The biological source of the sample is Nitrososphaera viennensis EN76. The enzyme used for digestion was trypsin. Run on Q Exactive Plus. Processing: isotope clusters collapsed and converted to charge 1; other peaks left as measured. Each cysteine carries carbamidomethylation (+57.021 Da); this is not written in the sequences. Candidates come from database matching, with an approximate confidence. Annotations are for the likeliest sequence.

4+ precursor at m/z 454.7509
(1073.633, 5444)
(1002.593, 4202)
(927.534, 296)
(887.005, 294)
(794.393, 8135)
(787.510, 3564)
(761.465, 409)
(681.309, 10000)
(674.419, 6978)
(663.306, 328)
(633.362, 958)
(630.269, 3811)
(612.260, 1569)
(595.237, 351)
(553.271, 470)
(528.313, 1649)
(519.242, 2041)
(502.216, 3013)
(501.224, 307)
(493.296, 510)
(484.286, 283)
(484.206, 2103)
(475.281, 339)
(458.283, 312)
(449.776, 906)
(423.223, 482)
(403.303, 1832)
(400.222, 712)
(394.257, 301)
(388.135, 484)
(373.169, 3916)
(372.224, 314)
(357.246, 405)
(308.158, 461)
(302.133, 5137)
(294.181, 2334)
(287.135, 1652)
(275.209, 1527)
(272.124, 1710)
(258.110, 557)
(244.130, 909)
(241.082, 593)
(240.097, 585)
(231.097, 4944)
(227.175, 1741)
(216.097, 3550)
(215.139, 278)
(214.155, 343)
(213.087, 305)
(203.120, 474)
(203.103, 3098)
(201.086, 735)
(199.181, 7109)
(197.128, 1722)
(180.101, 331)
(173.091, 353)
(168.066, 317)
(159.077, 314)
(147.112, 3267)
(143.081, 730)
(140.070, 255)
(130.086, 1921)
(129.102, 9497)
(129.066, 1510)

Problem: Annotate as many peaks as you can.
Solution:
ion	m/z
y1-H2O	129.10
y1-NH3	130.09
int(AA)	143.08
y1	147.11
int(AS)	159.08
int(EA-CO)	173.09
int(EA)	201.09
a2	203.10
b2-H2O	213.09
int(SQ)	216.10
b2	231.10
int(EQ-H2O)	240.10
int(DK)	244.13
int(EQ)	258.11
int(EAA)	272.12
y2	275.21
int(ASQ)	287.14
b3	302.13
int(DKK)	372.22
b4	373.17
y7(2+)	394.26
int(QIAS)	400.22
y3	403.30
y8-NH3(2+)	449.78
y8(2+)	458.28
b5-H2O	484.21
y9-NH3(2+)	493.30
b5	502.22
y10-H2O(2+)	528.31
b6-H2O	612.26
b6	630.27
y6	674.42
y7	787.51
y9	1002.59
y10	1073.63

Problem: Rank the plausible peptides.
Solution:
1. TEAAEQIASQLGVDKKK: 99%

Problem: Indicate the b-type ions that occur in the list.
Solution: b2, b3, b4, b5 and b6.